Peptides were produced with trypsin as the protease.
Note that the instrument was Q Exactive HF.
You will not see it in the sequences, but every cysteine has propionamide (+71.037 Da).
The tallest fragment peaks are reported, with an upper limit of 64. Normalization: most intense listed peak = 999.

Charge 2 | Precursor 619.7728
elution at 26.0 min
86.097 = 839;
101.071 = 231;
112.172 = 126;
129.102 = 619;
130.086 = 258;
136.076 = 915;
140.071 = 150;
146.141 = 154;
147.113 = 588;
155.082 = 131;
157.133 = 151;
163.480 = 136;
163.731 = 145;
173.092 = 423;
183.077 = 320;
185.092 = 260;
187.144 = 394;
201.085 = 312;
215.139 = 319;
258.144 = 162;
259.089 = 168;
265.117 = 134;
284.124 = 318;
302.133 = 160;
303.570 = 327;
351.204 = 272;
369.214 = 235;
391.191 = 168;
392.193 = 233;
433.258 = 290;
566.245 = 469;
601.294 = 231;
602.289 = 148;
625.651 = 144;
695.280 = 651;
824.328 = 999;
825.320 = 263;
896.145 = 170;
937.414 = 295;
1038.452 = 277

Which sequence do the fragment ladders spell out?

A neutral mass of 1237.531 Da follows from the precursor at m/z 619.7728 with charge 2+.

y ions: C-terminus first, starting mass water plus a proton (19.018):
y1 147.113: +128.095 = K
y3 392.193: +245.080 = a gap that fits A + C(+71.04), or M + N (order open)
y4 566.245: +174.052 = C(+71.04)
y5 695.280: +129.035 = E
y6 824.328: +129.048 = E
y7 937.414: +113.086 = L/I
y8 1038.452: +101.038 = T
Last y ion to whole peptide (MH+): 200.09 = a gap that fits A + E (order open)

b ions in order from the N-terminus, measured from a proton (1.007):
b2 201.085: +200.078 = a gap that fits A + E (order open)
b3 302.133: +101.048 = T

What the steps support is <gap 200.078>TLEEC<gap 245.080>K; they leave the rest open. Read L as L or I.

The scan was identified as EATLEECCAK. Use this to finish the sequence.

Gap 200.078 -> EA (200.080)
Gap 245.080 -> C(pam)A (245.083)
Total: 1237.532 Da calculated, 1237.531 Da from the precursor.

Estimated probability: 99%
Identified fragments:
Imm-L/I 86.097
y(1)-H2O 129.102
y(1)-NH3 130.086
y(1) 147.113
a(2) 173.092
b(2)-H2O 183.077
internal-TL-CO 187.144
b(2) 201.085
internal-TL 215.139
internal-EE 259.089
b(3)-H2O 284.124
b(3) 302.133
y(3) 392.193
y(4) 566.245
y(5) 695.280
y(6) 824.328
y(7) 937.414
y(8) 1038.452